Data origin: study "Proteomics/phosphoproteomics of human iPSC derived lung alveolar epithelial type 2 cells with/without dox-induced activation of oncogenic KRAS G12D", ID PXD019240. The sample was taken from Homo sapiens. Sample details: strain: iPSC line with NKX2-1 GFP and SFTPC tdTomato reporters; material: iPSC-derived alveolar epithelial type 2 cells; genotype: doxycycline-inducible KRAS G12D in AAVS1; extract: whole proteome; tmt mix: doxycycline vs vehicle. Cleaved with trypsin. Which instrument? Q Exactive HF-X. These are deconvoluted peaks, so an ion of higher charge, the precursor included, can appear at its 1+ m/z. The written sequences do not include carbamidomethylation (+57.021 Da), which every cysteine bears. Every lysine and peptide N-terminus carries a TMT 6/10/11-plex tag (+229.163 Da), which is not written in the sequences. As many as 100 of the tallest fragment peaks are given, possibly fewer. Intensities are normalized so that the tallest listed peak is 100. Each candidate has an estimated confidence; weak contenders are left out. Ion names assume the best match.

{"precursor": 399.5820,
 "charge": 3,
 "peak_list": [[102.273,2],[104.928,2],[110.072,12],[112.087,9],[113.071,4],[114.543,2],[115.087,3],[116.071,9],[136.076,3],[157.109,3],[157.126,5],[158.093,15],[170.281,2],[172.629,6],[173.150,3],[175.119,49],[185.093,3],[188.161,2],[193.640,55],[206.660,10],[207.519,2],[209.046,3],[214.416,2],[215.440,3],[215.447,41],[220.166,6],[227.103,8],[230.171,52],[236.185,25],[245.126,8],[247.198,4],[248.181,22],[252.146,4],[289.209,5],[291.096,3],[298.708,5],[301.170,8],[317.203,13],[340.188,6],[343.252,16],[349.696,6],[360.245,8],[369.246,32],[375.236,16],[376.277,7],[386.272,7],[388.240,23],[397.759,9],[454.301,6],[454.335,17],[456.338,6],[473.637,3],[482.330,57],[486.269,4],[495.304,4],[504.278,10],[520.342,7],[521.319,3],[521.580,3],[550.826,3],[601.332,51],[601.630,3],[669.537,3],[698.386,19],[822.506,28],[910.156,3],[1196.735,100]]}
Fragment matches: 112.087 (imm. R-NH3), 157.109 (y1-H2O), 158.093 (y1-NH3), 175.119 (y1), 193.640 (b1^2), 230.171 (intact tag), 245.126 (y2-NH3), 298.708 (b3^2), 301.170 (y5^2), 340.188 (internal PEL), 349.696 (y6^2), 375.236 (y3), 386.272 (b1), 482.330 (b2-NH3), 486.269 (y4-H2O), 504.278 (y4), 601.332 (y5), 698.386 (y6), 822.506 (b5), 1196.735 (precursor)
Putative peptide: RLPPELSR [confident]
Mods: only the fixed ones
Error: +0.1 ppm
Cleavages seen: 6 of 7
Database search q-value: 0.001
Source protein: Cytokine receptor-like factor 1 (CRLF1, O75462)
Measured neutral mass: 1195.724 Da